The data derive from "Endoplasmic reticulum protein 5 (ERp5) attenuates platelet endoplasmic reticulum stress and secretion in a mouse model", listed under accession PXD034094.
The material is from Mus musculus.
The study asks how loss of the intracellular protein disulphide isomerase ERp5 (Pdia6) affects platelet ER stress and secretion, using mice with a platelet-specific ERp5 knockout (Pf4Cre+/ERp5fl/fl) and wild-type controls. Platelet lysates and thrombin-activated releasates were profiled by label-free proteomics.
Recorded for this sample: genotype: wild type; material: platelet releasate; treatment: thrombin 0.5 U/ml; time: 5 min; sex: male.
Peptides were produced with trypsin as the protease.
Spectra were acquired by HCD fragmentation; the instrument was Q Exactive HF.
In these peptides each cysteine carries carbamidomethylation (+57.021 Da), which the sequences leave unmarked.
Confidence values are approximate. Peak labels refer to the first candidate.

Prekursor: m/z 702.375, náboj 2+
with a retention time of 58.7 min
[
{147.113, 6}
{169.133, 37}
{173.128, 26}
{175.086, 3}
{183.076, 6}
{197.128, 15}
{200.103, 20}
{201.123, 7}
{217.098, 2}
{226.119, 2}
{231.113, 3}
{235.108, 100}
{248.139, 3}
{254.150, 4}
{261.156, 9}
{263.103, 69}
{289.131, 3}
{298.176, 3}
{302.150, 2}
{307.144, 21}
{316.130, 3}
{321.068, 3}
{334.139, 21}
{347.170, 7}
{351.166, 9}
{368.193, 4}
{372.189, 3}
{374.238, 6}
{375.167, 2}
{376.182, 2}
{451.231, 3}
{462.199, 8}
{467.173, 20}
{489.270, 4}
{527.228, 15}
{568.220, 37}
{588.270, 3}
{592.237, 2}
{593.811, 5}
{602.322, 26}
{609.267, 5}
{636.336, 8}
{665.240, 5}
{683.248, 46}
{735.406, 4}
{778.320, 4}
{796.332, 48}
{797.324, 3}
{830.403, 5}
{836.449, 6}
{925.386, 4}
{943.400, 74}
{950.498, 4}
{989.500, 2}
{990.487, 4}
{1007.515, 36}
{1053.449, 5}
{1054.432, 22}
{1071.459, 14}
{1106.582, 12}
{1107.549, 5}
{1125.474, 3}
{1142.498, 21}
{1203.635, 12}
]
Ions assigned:
mz,ion
147.11,y1 +K
261.16,y2 +N
374.24,y3 +L
489.27,y4 +D
636.34,y5 +F
735.41,y6 +V
836.45,y7 +T
950.50,y8 +N
1007.52,y9 +G
1106.58,y10 +V
1203.64,y11 +P
602.32,y11++
201.12,b2 +SL
298.18,b3 +P
989.50,y9-H2O
990.49,y9-NH3
593.81,y11-NH3++
173.13,a2
254.15,internal PVG
368.19,internal PVGN
372.19,internal VGNT
Interpretation: SLPVGNTVFDLNK
Match confidence: strong
Formula: C63H102N16O20 | Monoisotopic mass: 1402.7456 Da | Matched intensity: 22% | Bonds covered: 11 of 12 | Protein match: Apolipoprotein B-100 (Apob, E9Q414) | Taxon: Mus musculus | Neutral mass: 1402.735 Da